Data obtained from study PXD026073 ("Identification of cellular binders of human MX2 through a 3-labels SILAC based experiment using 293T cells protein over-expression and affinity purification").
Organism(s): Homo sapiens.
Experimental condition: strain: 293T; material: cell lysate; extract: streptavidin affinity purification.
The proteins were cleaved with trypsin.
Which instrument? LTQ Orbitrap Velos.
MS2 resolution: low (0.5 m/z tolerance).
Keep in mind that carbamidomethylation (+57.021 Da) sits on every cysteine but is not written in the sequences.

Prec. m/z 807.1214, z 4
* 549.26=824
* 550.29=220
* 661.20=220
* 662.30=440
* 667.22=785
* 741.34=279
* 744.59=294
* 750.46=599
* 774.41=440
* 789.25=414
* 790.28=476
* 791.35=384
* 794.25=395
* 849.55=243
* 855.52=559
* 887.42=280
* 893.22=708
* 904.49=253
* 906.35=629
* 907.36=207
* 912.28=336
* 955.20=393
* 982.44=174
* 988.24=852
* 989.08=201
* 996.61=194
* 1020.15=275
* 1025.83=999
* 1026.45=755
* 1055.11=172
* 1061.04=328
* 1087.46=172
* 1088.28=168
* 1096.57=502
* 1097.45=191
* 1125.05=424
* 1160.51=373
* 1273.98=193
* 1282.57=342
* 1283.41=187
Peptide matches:
#1 QHEEPESFFTWFTDHSDAGADELGEVIK[+4.0251] (90%)
Mods: a SILAC label on K28
Calculated mass: 3224.4513 Da
Explained intensity: 56%
Backbone bonds with an ion: 11 of 27
Species: Homo sapiens
Measured neutral mass: 3224.456 Da
Stretches of unproven order: Q1-W11, F12-D17, V26-I27
Fragment annotation:
* 549.26=824 = y5
* 550.29=220 = y5 isotope
* 661.20=220 = ?
* 662.30=440 = y6
* 667.22=785 = ?
* 741.34=279 = ?
* 744.59=294 = ?
* 750.46=599 = b19^3
* 774.41=440 = ?
* 789.25=414 = ?
* 790.28=476 = ?
* 791.35=384 = y7
* 794.25=395 = ?
* 849.55=243 = ?
* 855.52=559 = b22^3
* 887.42=280 = ?
* 893.22=708 = b23^3
* 904.49=253 = y17^2
* 906.35=629 = y8
* 907.36=207 = y8 isotope
* 912.28=336 = b24^3
* 955.20=393 = b25^3
* 982.44=174 = ?
* 988.24=852 = ?
* 989.08=201 = ?
* 996.61=194 = ?
* 1020.15=275 = ?
* 1025.83=999 = b27^3
* 1026.45=755 = ?
* 1055.11=172 = ?
* 1061.04=328 = b17^2
* 1087.46=172 = y11-H2O or b18-H2O^2
* 1088.28=168 = ?
* 1096.57=502 = b18^2
* 1097.45=191 = ?
* 1125.05=424 = b19^2
* 1160.51=373 = b20^2
* 1273.98=193 = b22-NH3^2 or b22-H2O^2
* 1282.57=342 = b22^2
* 1283.41=187 = ?